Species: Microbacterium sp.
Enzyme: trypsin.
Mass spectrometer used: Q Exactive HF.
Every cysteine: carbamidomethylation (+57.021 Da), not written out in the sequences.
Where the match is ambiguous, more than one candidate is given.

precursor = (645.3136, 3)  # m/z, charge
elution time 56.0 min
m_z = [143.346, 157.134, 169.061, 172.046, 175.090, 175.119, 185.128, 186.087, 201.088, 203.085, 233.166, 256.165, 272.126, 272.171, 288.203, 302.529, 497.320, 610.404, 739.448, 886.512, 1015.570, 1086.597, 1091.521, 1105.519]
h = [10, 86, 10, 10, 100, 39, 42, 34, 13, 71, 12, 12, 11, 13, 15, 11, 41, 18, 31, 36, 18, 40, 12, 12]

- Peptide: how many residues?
  It has 18 residues.

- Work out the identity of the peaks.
  175.119	y1
272.171	y2
497.320	y4
610.404	y5
739.448	y6
886.512	y7
1086.597	y9
203.085	b2
175.090	a2
201.088	internal AE
272.126	internal DGV

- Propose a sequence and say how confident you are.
  MAESSADGVAEFELPKPR
Estimated probability: 0.99
Not ruled out: -

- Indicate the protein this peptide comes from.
  ATP-dependent Clp protease ATP-binding subunit ClpX (clpX, A0ACD4B9Y7, Microbacterium maritypicum), residues 50 to 67.

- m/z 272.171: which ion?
  m/z 272.171: y2, the last 2 residues (PR), charge 1+.

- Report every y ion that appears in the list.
  y1, y2, y4, y5, y6, y7 and y9.

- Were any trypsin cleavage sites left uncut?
  Missed cleavages: none.